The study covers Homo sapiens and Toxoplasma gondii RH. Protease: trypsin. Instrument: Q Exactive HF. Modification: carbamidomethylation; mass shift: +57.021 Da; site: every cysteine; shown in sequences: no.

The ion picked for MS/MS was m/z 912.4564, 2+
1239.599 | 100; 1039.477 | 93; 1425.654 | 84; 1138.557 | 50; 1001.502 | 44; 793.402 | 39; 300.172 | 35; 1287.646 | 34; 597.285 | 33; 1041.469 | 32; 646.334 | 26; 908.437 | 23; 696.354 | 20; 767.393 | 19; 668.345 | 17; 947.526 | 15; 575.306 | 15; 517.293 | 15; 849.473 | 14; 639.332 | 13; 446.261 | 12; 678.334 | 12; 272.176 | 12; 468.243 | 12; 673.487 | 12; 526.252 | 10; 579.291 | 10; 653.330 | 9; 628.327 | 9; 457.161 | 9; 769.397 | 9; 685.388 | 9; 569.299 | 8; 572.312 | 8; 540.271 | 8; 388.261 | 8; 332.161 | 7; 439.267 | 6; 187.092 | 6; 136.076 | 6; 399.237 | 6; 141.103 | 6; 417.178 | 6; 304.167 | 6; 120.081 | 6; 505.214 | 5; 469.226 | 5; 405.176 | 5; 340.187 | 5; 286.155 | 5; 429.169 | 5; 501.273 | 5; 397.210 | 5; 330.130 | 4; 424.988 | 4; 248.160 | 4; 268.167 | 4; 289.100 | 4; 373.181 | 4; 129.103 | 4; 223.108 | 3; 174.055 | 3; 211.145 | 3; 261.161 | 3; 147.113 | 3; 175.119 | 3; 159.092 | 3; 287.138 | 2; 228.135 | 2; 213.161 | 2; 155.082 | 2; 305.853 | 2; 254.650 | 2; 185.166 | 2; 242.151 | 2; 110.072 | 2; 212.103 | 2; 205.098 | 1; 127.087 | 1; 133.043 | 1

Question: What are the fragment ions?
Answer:
mz,ion
120.081,immonium F
129.103,y1-H2O+
147.113,y1+
159.092,immonium W
272.176,a2+
286.155,int(WV)
300.172,b2+
397.210,y7++
399.237,b3+
405.176,int(FAEG)
446.261,y4+
575.306,y5+
628.327,y6-H2O+
646.334,y6+
668.345,b5-H2O+
793.402,y7+
908.437,y8+
1039.477,y9+
1138.557,y10+
1239.599,y11+
1425.654,y12+

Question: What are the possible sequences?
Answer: IWVWTVMDFAEGELK - 99%

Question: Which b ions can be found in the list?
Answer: b2 and b3.